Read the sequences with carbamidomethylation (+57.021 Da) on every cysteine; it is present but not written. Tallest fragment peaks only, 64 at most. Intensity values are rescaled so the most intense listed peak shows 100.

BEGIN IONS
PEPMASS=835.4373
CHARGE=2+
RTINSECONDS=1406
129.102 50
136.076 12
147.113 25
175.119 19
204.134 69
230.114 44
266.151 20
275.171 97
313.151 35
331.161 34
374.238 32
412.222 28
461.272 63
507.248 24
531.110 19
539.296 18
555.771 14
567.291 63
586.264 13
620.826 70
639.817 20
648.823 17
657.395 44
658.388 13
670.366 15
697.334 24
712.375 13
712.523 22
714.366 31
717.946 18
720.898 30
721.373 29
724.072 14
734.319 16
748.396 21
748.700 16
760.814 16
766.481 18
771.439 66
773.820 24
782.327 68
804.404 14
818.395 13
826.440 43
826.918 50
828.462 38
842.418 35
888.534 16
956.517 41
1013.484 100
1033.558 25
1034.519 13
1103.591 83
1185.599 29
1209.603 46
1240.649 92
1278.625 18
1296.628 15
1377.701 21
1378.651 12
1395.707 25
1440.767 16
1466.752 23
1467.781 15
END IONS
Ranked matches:
1. TQTVHFQGNPVSVAGK [99%]
Molecular formula: C73H116N22O23 | Precursor mass error: +1.0 ppm | Explained intensity: 75% | Bond coverage: 14 of 15 | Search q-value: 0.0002
Peaks accounted for:
129.10 → y1-H2O
147.11 → y1
204.13 → y2
230.11 → b2
275.17 → y3
313.15 → b3-H2O
331.16 → b3
374.24 → y4
412.22 → b4-H2O
461.27 → y5
507.25 → b9++
539.30 → a5
555.77 → b10++
567.29 → b5
620.83 → y12++
639.82 → b12-H2O++
648.82 → b12++
657.40 → y7
670.37 → y13++
697.33 → b6-NH3
712.38 → y14-NH3++
714.37 → b6
771.44 → y8
826.44 → prec-H2O++
826.92 → prec-NH3++
828.46 → y9
842.42 → b7
956.52 → y10
1013.48 → b9
1103.59 → y11
1209.60 → b11
1240.65 → y12
1278.63 → b12-H2O
1296.63 → b12
1377.70 → b13-H2O
1395.71 → b13
1440.77 → y14
1466.75 → b14

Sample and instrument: Cleavage enzyme: trypsin. Instrument used: LTQ Orbitrap Elite. Fragmentation used: HCD.